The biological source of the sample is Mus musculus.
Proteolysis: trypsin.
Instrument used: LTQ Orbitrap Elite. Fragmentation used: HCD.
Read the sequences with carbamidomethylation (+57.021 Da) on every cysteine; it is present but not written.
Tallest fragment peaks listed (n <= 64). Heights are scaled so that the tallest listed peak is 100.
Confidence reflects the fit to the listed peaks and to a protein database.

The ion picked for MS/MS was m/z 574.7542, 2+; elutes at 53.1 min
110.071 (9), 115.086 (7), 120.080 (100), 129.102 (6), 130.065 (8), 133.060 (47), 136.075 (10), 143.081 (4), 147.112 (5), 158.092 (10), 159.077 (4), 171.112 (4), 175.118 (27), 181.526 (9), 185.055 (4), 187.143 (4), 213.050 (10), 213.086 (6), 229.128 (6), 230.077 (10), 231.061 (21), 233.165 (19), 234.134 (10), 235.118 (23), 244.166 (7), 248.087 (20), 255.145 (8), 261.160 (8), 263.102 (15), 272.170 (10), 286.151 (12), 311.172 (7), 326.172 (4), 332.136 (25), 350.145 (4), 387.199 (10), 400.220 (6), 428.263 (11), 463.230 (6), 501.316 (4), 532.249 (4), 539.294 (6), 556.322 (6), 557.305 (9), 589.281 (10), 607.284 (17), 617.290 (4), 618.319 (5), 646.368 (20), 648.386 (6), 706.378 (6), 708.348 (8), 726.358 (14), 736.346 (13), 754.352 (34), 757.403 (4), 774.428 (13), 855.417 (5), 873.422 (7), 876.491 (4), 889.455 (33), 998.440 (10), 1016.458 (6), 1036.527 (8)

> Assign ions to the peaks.
110.071: H immonium
120.080: F immonium
133.060: y1
213.086: int PD
230.077: y2-18
231.061: y2-17
235.118: b2
248.087: y2
263.102: int FD
326.172: int PDL
332.136: b3-18
350.145: b3
463.230: b4
532.249: b5-18
607.284: b6
617.290: int PDLSGF
726.358: a7
736.346: b7-18
754.352: b7
998.440: b9-18

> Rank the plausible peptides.
HPDLSGFFDN - confident

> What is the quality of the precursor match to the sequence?
+0.4 ppm, based on a calculated m/z of 574.7540.

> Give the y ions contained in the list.
y1 and y2.

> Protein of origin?
Fibrinogen alpha chain (Fga, E9PV24), residues 461 to 470; the same sequence is also encoded elsewhere (other genes: 1).

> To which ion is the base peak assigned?
What appears at m/z 120.080 is F immonium, namely the immonium ion of phenylalanine.